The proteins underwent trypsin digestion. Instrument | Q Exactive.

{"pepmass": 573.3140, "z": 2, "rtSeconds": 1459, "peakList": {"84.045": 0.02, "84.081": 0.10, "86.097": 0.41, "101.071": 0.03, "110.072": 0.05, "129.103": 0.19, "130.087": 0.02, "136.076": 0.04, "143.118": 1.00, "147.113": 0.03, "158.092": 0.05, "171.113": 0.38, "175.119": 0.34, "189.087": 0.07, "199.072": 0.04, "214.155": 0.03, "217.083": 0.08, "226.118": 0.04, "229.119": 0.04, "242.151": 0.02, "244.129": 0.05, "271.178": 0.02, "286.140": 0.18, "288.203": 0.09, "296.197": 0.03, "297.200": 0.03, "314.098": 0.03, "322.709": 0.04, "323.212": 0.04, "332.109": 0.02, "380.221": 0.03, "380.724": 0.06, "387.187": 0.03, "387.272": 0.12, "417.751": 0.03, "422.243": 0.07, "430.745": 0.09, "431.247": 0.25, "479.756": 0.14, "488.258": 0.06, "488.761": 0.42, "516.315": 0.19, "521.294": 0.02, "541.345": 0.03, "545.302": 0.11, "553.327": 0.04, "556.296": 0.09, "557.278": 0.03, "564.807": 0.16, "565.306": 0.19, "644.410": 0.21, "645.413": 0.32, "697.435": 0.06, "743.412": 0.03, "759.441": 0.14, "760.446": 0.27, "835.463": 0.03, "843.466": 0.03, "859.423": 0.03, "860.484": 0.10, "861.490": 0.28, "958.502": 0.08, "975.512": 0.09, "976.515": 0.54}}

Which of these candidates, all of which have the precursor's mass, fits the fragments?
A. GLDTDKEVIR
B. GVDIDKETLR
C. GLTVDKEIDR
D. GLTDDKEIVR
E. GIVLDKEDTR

Candidate A.

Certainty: secure
Interpreted peaks:
- 84.045: imm(E-H2O)
- 84.081: imm(K-NH3)
- 86.097: imm(L/I)
- 143.118: a2
- 158.092: y1-NH3
- 171.113: b2
- 175.119: y1
- 189.087: int. DT-CO
- 199.072: int. DT-H2O
- 217.083: int. DT
- 229.119: int. LD
- 244.129: int. DK
- 271.178: y2-NH3
- 286.140: b3
- 288.203: y2
- 314.098: int. DTD-H2O
- 322.709: y5++
- 332.109: int. DTD
- 380.221: y6++
- 387.187: b4
- 387.272: y3
- 430.745: y7++
- 488.258: y8++
- 516.315: y4
- 644.410: y5
- 759.441: y6
- 843.466: y7-NH3
- 860.484: y7
- 975.512: y8